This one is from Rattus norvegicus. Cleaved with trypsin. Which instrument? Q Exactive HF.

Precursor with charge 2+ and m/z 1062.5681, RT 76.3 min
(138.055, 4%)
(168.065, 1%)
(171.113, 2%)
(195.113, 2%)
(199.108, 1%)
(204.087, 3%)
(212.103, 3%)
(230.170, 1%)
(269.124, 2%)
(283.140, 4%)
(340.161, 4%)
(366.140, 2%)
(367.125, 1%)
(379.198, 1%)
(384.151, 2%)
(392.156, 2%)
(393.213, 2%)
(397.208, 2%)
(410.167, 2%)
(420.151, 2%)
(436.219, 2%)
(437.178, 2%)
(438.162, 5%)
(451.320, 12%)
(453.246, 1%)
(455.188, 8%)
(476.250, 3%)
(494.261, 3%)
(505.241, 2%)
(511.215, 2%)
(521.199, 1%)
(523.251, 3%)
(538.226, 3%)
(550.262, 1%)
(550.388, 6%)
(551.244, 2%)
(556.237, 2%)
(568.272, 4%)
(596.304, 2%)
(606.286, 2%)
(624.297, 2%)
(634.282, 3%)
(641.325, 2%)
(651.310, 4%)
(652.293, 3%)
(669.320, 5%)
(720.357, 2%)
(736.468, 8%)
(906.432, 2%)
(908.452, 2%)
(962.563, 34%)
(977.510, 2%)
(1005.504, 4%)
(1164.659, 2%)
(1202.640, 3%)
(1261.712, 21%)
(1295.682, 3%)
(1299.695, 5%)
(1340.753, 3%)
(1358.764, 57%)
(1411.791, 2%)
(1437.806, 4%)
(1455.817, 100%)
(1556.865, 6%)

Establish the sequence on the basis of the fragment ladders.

With m/z 1062.5681 and charge 2+, the precursor has a neutral mass of 2123.122 Da.

y series, C-terminal end first, starting from the mass of water plus a proton (19.018):
y1 451.320: +432.302 = K(+304.21)
y2 550.388: +99.068 = V
y3 736.468: +186.080 = W
y5 962.563: +226.095 = a gap that could be E + P
y7 1164.659: +202.096 = a gap that could be A + M, or T + T
y8 1261.712: +97.053 = P
y9 1358.764: +97.052 = P
y10 1455.817: +97.053 = P
y11 1556.865: +101.048 = T
Intact peptide (MH+) less the final y ion: 567.26 = a gap that this step does not resolve

b ladder, starting at 1.007 for a proton, read from the N-terminus:
b 384.151: +383.144 = a gap that this step does not resolve
b 455.188: +71.037 = A
b 568.272: +113.084 = L/I
b 669.320: +101.048 = T

Putting the steps together: {383.144}ALTPPP{202.096}{226.095}WVK[TMTpro]. This is not a full sequence. Each L may be isoleucine.

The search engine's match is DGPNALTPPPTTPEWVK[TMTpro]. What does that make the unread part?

383.144: DGPN, 383.144 by calculation
202.096: TT, 202.095 by calculation
226.095: PE, 226.095 by calculation
Its calculated mass is 2123.122 Da, and the precursor gives 2123.122.

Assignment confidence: 99%
Labelled peaks:
y_10: 1455.817
y_9: 1358.764
y_5: 962.563
y_8: 1261.712
y_1: 451.320
y_3: 736.468
b_5: 455.188
y_11: 1556.865
y_2: 550.388
b_7: 669.320
b_5-NH3: 438.162
b_7-H2O: 651.310
int. GPNA: 340.161
b_6: 568.272
y_10-H2O: 1437.806
int. PNA: 283.140
int. PN: 212.103
b_7-NH3: 652.293
int. PPPTT: 494.261
y_9-H2O: 1340.753
y_7: 1164.659
b_6-NH3: 551.244
b_4-H2O: 366.140
b_5-H2O: 437.178
b_4: 384.151
int. PP: 195.113
int. GPN: 269.124
int. PPTT: 397.208
int. TPPP: 393.213
int. TP-CO: 171.113
a_7: 641.325
b_6-H2O: 550.262
int. TP: 199.108
b_4-NH3: 367.125